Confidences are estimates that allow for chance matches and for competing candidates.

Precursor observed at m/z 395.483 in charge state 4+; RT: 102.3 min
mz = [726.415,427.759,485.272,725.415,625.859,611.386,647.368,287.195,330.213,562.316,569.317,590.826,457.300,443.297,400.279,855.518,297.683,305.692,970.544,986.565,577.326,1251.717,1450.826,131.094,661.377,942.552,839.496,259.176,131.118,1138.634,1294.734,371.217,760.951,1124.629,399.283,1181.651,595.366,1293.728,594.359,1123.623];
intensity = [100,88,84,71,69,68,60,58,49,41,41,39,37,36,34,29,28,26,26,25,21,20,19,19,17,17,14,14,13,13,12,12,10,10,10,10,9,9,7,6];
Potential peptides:
1. LQALAPDLFHGLRK (prob. 0.99)
Bond coverage: 12 of 13; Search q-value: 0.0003; Species: Mus musculus; Measured neutral mass: 1577.903 Da
Assignments:
- 131.094: z1
- 287.195: z2
- 400.279: z3
- 457.300: z4
- 594.359: z5
- 297.683: z5(2+)
- 371.217: z6(2+)
- 427.759: z7(2+)
- 485.272: z8(2+)
- 569.317: z10(2+)
- 625.859: z11(2+)
- 661.377: z12(2+)
- 131.118: c1
- 259.176: c2
- 330.213: c3
- 443.297: c4
- 611.386: c6
- 726.415: c7
- 839.496: c8
- 986.565: c9
- 1123.623: c10
- 562.316: c10(2+)
- 590.826: c11(2+)
- 1293.728: c12
- 647.368: c12(2+)
- 725.415: c13(2+)
- 595.366: z5+H
- 855.518: z7+H
- 970.544: z8+H
- 1138.634: z10+H
- 1251.717: z11+H
- 1294.734: c12 13C

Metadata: This sample is of Mus musculus origin. Sample conditions: material: hippocampal synaptosomes; treatment: DSSO cross-linking. Digestion: trypsin. Peptides were fragmented with ETD and the spectra were recorded on LTQ Orbitrap.